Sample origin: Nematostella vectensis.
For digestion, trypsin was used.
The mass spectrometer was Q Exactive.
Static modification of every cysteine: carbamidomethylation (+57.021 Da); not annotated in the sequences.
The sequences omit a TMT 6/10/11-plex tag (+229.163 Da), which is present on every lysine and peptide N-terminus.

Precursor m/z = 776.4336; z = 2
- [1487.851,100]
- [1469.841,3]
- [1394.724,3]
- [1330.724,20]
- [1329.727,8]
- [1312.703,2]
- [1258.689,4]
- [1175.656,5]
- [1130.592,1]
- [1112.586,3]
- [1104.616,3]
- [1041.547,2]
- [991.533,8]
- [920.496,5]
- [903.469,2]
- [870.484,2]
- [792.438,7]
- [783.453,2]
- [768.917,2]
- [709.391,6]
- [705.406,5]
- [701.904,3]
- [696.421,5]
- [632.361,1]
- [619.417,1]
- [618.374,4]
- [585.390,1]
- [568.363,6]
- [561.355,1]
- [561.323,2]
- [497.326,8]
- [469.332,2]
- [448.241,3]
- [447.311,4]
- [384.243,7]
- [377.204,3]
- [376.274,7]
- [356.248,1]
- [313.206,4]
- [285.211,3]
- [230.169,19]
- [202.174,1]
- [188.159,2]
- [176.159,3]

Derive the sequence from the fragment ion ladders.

The precursor's neutral mass is 1550.853 Da, given m/z 776.4336 and charge 2+.

We read the y series from the C-terminus, starting from water plus a proton (19.018):
y1 376.274: +357.256 = K(+229.16)
y2 447.311: +71.037 = A
y3 561.355: +114.044 = N
y4 618.374: +57.019 = G
y5 705.406: +87.032 = S
y6 792.438: +87.032 = S
y7 920.496: +128.058 = Q
y8 991.533: +71.037 = A
y9 1104.616: +113.083 = L/I
y10 1175.656: +71.040 = A
Beyond the last y ion, up to the whole peptide (MH+): 376.20 = M(+15.99) with the terminal +229.16

The b ladder begins at 1.007 (a proton) and is read from the N-terminus:
b1 377.204: +376.197 = M(+15.99) with the terminal +229.16
b2 448.241: +71.037 = A
b3 561.323: +113.082 = L/I
b4 632.361: +71.038 = A

So the match is M[Oxidation]ALAQSSGNAK, and its mass works out to 1550.849 Da. The masses do not tell L from I, so that choice is not read from the ladders.

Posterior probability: 99%
Fragment annotation: y1 = 376.274 | y2 = 447.311 | y3 = 561.355 | y4 = 618.374 | y5 = 705.406 | y6 = 792.438 | y7 = 920.496 | y8 = 991.533 | y9 = 1104.616 | y10 = 1175.656 | b1 = 377.204 | b2 = 448.241 | b3 = 561.323 | b4 = 632.361 | y7-NH3 = 903.469 | b2-CH4SO = 384.243 | b3-CH4SO = 497.326 | b4-CH4SO = 568.363 | b5-CH4SO = 696.421 | b6-CH4SO = 783.453 | b7-CH4SO = 870.484 | b9-CH4SO = 1041.547 | b10-CH4SO = 1112.586 | intact tag = 230.169